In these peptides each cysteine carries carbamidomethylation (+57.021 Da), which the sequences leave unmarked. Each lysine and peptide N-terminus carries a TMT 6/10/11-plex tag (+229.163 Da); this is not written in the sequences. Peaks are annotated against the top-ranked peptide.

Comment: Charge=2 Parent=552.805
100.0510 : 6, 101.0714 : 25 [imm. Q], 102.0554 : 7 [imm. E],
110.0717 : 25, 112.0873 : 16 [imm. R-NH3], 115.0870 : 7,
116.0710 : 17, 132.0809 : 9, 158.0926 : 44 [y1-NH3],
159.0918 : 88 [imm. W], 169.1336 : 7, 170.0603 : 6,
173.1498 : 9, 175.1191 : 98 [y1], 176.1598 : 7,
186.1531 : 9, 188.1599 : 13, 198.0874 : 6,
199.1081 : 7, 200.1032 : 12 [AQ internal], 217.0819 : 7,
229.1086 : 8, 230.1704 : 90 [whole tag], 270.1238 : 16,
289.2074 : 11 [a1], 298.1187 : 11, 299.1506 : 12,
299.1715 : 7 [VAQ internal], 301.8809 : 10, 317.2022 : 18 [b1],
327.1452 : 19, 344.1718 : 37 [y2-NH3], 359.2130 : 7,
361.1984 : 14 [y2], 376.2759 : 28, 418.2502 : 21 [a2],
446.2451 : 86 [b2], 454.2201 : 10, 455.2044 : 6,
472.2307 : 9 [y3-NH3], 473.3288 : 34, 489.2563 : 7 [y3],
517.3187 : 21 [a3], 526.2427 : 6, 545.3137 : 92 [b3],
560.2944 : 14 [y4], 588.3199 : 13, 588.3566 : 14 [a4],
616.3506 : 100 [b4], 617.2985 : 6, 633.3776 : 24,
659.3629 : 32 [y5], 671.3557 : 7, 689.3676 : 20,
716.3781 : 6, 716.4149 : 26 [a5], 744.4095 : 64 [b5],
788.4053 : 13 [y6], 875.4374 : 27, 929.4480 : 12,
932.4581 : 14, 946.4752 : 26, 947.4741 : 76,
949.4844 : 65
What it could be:
- SEVAQWR (0.99)
Formula: C46[13C]4H78N13[15N]O14
Bonds covered: 6 of 6
Specificity: one end was not made by the enzyme
Order not fixed by the main ion series: none

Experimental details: The biological material was derived from Mus musculus. Conditions of this sample: material: heart; mixed conditions: sexes and strains or genotypes in one TMT set; fraction: 3. The digestion used trypsin. Instrument: Q Exactive HF (fragmentation by HCD).